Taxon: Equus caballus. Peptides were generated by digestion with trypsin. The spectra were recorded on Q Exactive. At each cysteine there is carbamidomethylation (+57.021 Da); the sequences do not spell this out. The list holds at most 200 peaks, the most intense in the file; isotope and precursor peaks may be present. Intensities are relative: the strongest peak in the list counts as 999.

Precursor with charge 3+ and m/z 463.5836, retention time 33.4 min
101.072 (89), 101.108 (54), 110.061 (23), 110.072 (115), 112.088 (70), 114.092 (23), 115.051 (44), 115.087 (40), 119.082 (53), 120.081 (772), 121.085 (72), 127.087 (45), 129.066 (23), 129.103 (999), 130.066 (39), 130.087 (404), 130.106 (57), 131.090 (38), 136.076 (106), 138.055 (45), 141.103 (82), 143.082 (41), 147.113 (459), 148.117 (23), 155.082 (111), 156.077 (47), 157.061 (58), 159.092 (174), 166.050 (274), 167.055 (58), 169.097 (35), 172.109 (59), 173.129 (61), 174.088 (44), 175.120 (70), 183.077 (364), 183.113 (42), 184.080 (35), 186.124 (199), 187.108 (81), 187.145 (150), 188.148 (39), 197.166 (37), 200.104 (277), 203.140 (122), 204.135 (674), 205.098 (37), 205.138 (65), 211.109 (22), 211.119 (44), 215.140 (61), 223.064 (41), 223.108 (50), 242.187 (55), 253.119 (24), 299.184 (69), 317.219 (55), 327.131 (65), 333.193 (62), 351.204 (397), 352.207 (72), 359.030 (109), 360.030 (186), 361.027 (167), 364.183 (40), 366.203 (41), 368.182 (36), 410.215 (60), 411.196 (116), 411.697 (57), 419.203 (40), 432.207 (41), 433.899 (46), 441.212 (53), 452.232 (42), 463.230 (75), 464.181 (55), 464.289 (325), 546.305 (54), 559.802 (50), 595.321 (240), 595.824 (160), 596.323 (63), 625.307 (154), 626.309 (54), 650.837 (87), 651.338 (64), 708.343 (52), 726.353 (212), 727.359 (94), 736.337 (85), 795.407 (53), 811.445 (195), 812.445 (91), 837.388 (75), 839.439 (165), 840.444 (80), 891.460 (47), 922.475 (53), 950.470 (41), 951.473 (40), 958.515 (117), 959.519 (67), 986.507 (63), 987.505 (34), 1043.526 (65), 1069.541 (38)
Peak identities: y1-H2O (129.103) | imm F (120.081) | y2 (204.135) | y1 (147.113) | y1-NH3 (130.087) | y3 (351.204) | b2-NH3 (183.077) | b2 (200.104) | y2-H2O (186.124) | imm Q (101.072) | y13-NH3++ (650.837) | y2-NH3 (187.108) | y3 isotope (352.207) | imm F isotope (121.085) | imm R-NH3 (112.088) | int(AAR) (299.184) | int(PGGD) (327.131) | y2 isotope (205.138) | y13-NH3++ isotope (651.338) | y3-H2O (333.193) | a2 (172.109) | y1-H2O isotope (130.106) | imm K (101.108) | y11++ (559.802) | y9 (891.460) | y1-NH3 isotope (131.090) | b2-NH3 isotope (184.080) | y1 isotope (148.117)
Possible sequences:
1. AQAARPGGDTIFGK (prob. 99%)
Modifications: none | Theoretical neutral mass: 1387.7208 Da | Precursor error: +5.9 ppm | Matched intensity: 48% | Cleavages seen: 6 of 13 | Measured neutral mass: 1387.729 Da